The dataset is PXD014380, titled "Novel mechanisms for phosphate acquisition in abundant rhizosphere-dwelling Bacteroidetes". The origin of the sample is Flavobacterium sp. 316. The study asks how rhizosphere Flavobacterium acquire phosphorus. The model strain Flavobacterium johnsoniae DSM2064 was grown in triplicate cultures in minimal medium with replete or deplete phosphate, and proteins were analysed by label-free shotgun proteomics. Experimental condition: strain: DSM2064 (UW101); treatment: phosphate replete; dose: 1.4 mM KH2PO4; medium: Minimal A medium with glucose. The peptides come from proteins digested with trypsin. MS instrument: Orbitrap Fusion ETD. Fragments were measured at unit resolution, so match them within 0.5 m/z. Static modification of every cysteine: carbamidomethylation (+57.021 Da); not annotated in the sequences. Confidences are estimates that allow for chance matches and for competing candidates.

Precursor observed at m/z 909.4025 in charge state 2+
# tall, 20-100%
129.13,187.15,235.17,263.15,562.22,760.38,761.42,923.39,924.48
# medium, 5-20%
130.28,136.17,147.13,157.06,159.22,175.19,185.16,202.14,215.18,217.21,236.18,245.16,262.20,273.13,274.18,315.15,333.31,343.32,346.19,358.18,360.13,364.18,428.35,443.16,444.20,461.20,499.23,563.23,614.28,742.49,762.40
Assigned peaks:
mz,ion
147.13,y1 +K
262.20,y2 +D
333.31,y3 +A
461.20,y4 +Q
562.22,y5 +T
760.38,y7 +PT
923.39,y8 +Y
263.15,b2 +DF
364.18,b3 +T
129.13,y1-H2O
315.15,y3-H2O
346.19,b3-H2O
235.17,a2
245.16,y2-NH3 or b2-H2O
136.17,imm. Y
159.22,imm. W
563.23,y5 isotope
761.42,y7 isotope
924.48,y8 isotope
Top candidate: DFTGNSSWYPTTQADK (high)
Modified residues: none | Monoisotopic mass: 1816.7904 Da | Precursor mass error: +0.0 ppm | Intensity explained: 67% | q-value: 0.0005 | Order not fixed by the main ion series: D1-F2, G4-W8, P10-T11